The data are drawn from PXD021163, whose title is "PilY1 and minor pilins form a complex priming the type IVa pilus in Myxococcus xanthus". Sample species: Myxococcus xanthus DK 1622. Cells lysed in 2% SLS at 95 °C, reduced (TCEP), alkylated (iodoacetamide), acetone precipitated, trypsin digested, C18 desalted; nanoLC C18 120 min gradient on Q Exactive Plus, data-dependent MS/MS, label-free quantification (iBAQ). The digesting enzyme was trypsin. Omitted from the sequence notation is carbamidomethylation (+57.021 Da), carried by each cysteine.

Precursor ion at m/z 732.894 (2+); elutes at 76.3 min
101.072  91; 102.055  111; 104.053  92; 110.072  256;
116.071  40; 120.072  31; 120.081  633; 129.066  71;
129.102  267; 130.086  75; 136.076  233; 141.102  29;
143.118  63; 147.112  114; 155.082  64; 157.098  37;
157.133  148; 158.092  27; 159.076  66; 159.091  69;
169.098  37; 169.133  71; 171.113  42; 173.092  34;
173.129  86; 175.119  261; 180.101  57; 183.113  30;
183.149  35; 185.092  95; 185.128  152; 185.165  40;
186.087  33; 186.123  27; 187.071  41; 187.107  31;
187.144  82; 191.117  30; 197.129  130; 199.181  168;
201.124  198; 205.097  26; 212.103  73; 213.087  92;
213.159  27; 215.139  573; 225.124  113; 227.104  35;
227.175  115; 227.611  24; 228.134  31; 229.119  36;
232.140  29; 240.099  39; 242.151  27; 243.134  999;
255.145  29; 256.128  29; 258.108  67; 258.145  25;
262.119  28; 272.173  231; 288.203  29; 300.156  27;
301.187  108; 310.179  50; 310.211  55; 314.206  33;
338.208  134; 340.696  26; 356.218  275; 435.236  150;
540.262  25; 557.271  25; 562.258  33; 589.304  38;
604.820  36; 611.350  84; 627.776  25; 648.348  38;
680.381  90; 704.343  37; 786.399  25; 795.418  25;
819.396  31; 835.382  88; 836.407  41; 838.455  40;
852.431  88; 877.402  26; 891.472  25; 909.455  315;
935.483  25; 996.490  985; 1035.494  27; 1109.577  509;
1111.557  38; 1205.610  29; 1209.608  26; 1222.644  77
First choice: ELIISGGFNVYPR
Match probability: 0.99
Calculated mass: 1463.7773 Da
Bond coverage: 10 of 12
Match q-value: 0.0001
Protein's organism: Myxococcus xanthus
Ions assigned:
b_2	243.13
y_9	996.49
imm(F)	120.08
a_2	215.14
y_10	1109.58
y_8	909.46
b_3	356.22
y_1	175.12
imm(Y)	136.08
y_2	272.17
int(IS)	201.12
int(LI-CO)	199.18
y_3	435.24
b_3-H2O	338.21
int(LI)	227.18
b_2-H2O	225.12
a_1	102.06
y_7	852.43
int(IS-CO)	173.13
y_5	648.35
int(IIS)	314.21
int(IS-H2O)	183.11
y_2-NH3	255.15
int(FN)	262.12
y_1-NH3	158.09
int(GF)	205.10
y_6	795.42
int(ISG)	258.15